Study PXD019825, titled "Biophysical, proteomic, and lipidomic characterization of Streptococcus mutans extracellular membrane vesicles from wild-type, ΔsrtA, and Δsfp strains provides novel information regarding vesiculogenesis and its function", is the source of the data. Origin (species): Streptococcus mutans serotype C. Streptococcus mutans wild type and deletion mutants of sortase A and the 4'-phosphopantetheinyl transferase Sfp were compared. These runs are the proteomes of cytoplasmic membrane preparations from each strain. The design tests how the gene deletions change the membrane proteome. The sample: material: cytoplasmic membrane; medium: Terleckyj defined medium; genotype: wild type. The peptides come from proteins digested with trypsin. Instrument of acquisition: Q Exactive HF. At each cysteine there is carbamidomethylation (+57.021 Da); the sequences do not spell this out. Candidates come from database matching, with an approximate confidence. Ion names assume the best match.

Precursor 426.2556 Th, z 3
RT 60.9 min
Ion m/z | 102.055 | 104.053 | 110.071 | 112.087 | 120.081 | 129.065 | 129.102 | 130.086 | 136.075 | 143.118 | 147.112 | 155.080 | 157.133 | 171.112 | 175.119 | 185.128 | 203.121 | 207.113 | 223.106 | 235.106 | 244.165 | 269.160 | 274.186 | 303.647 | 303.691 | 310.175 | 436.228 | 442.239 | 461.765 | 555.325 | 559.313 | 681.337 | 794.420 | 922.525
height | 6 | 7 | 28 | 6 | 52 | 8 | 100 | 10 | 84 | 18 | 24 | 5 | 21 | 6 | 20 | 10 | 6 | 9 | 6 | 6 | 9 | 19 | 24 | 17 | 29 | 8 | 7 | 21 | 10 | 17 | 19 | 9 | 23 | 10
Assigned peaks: {"Imm-E": 102.055, "b2": 129.065, "y1-H2O": 129.102, "y1-NH3": 130.086, "Imm-Y": 136.075, "y1": 147.112, "y2": 310.175, "y7²⁺": 461.765, "y5": 681.337, "y6": 794.420, "y7": 922.525}
Likeliest peptide: AGLIKLEEIYK - 0.99
Mass error: +0.9 ppm | Matched intensity: 45% | Protein match: DUF536 domain-containing protein (IGS65_005905, A0AAX1K1N8) | Neutral mass: 1275.745 Da